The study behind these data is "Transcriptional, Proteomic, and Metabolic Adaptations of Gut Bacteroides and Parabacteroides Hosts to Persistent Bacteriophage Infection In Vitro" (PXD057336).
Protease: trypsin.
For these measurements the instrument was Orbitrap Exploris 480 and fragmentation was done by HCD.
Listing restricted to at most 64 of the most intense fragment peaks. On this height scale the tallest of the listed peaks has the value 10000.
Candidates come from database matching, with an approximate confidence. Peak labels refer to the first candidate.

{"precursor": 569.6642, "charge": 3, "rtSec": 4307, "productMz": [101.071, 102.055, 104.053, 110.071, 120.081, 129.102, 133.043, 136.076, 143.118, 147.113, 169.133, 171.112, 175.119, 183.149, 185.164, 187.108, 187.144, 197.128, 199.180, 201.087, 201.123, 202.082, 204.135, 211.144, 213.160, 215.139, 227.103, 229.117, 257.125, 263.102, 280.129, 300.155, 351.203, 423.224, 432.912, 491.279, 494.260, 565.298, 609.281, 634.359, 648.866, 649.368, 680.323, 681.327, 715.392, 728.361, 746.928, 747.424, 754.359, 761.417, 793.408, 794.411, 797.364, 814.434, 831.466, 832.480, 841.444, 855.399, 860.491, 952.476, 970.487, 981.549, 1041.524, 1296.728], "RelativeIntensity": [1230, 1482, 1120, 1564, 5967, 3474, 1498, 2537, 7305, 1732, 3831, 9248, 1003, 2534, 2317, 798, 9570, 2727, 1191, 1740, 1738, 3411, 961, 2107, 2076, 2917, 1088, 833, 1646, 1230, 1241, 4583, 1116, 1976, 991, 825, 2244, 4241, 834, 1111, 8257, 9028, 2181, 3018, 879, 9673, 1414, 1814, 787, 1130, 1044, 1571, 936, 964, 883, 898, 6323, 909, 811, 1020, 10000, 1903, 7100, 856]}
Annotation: [(175.119, "y1 +R"), (1296.728, "y11"), (648.866, "y11++"), (746.928, "y13++ +PV"), (215.139, "b2 +TL"), (197.128, "b2-H2O"), (187.144, "a2"), (101.071, "Q immonium"), (102.055, "E immonium"), (649.368, "y11++ 13C"), (747.424, "y13++ 13C")]
Possible sequences:
1) TLPVPELNKEVQAIR 0.60
Probable second peptide in the scan: EDLLKGNAAIAEEFGK/3 at m/z 568.96, with y1 147.113, y2 204.135, y3 351.203, y6 680.323, y7 793.408, b8 841.444